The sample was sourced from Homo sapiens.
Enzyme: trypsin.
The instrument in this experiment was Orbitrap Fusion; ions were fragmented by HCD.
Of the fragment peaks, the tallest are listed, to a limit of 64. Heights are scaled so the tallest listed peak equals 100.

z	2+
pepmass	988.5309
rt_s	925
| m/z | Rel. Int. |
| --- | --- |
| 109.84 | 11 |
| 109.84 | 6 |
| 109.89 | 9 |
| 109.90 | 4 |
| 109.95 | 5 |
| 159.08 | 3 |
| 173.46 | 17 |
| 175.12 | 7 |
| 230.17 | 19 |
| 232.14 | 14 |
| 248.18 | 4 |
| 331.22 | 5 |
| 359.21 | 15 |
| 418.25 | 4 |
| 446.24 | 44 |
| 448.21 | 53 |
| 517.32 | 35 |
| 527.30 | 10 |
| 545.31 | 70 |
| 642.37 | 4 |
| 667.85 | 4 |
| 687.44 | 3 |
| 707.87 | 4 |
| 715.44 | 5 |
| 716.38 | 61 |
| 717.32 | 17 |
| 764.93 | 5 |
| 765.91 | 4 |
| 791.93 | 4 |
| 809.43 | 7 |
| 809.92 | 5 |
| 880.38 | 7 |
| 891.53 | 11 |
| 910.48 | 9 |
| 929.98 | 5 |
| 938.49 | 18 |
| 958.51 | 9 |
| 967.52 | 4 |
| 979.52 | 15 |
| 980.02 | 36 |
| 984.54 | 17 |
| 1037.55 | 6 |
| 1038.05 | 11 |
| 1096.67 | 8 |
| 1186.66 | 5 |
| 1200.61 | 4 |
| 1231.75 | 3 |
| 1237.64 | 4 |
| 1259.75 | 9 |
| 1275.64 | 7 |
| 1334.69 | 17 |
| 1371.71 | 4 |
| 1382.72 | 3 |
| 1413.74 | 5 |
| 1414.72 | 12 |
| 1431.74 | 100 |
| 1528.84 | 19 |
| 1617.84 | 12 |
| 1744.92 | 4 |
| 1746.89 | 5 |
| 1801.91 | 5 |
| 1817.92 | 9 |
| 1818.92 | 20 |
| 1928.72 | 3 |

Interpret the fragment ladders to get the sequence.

The 2+ precursor at m/z 988.5309 corresponds to a neutral mass of 1975.047 Da.

Take water plus a proton (19.018) as the start and read the y series from the C-terminus:
y1 175.12: +156.10 = R
y2 232.14: +57.02 = G
y4 448.21: +216.07 = a gap that fits D + T, or E + S (order open)
y 717.32: +269.11 = a gap, not read here
y 880.38: +163.06 = Y
y 1237.64: +357.26 = K(+229.16)
y 1334.69: +97.05 = P
y 1431.74: +97.05 = P
y 1617.84: +186.10 = a gap that fits S + V (order open)
What is left from the last y ion to MH+: 358.21 = E with the terminal +229.16

The b series goes from the N-terminus, and its starting value is a proton (1.007):
b1 359.21: +358.20 = E with the terminal +229.16
b2 446.24: +87.03 = S
b3 545.31: +99.07 = V
b4 642.37: +97.06 = P
b6 1096.67: +454.30 = a gap that fits K(+229.16) + P (order open)
b7 1259.75: +163.08 = Y
b 1528.84: +269.09 = a gap, not read here
b 1744.92: +216.08 = a gap that fits D + T, or E + S (order open)
From the end of the b ladder to the whole peptide (MH+, less water): 213.12 = a gap that fits G + R, or N + V (order open)

Partial sequence: [TMT6plex]-ESVPPK[TMT6plex]Y{269.09}{216.08}GR.

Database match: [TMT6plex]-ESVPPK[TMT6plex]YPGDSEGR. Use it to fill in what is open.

269.09 = PGD (calculated 269.101)
216.08 = SE (calculated 216.075)
Whole peptide: calculated 1975.042 Da, measured 1975.047.

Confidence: 99%
Ion assignments: 175.12 y1, 232.14 y2, 448.21 y4, 717.32 y7, 880.38 y8, 1237.64 y9, 1334.69 y10, 667.85 y10++, 1431.74 y11, 716.38 y11++, 765.91 y12++, 1617.84 y13, 809.43 y13++, 359.21 b1, 446.24 b2, 545.31 b3, 642.37 b4, 1096.67 b6, 1259.75 b7, 1528.84 b10, 764.93 b10++, 1744.92 b12, 1413.74 y11-H2O, 1414.72 y11-NH3, 707.87 y11-NH3++, 527.30 b3-H2O, 331.22 a1, 418.25 a2, 517.32 a3, 1231.75 a7, 979.52 precursor-H2O++, 980.02 precursor-NH3++, 715.44 PPK[TMT6plex]Y internal, 230.17 cleaved tag